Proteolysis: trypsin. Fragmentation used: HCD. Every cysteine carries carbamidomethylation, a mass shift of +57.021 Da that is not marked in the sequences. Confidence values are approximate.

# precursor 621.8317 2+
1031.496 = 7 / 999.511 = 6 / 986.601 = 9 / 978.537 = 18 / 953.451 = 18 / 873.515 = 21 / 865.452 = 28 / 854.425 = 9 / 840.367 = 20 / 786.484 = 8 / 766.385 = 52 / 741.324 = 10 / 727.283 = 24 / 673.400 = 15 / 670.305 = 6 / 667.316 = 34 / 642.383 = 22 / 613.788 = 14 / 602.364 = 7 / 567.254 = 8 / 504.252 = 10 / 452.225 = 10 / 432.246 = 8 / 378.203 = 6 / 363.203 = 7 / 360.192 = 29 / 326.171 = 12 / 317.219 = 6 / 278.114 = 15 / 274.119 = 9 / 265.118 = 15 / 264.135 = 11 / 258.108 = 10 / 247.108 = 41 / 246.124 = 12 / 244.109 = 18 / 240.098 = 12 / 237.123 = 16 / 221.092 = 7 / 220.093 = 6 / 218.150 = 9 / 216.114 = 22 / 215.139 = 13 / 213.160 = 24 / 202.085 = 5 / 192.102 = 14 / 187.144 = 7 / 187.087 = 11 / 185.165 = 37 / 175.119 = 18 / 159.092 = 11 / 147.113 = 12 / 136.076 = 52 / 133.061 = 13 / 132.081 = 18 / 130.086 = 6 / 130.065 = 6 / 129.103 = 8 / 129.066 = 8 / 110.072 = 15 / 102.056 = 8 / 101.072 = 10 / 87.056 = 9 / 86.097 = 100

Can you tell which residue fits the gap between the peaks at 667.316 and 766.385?
The distance between the peaks is 99.069, which fits the residue mass of valine (V), 99.068.

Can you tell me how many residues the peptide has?
It contains 11 residues.

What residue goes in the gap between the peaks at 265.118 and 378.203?
A residue mass of 113.084, that of leucine or isoleucine (L/I), matches the observed gap of 113.085.

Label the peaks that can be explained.
y1+ +R 175.119; y5+ 504.252; y6+ +Y 667.316; y7+ +V 766.385; y8+ +V 865.452; y9+ +L 978.537; b2+ +YT 265.118; b3+ +L 378.203; b2-H2O+ 247.108; b3-H2O+ 360.192; a2+ 237.123; int. AG-CO 101.072; int. AG 129.066; int. LV-CO 185.165; int. TL-CO 187.144; int. LV 213.160; int. TL 215.139; int. YN 278.114; Imm-L/I 86.097; Imm-N 87.056; Imm-Y 136.076

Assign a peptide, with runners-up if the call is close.
YTLVVYNSAGR (very strong)
Probably co-isolated: GWNNEPLDVAK, charge 2, m/z 621.81; its peaks: y1+ 147.113; y2+ 218.150; b2+ 244.109; y3+ 317.219; y4+ 432.246; y6+ 642.383; y9+ 999.511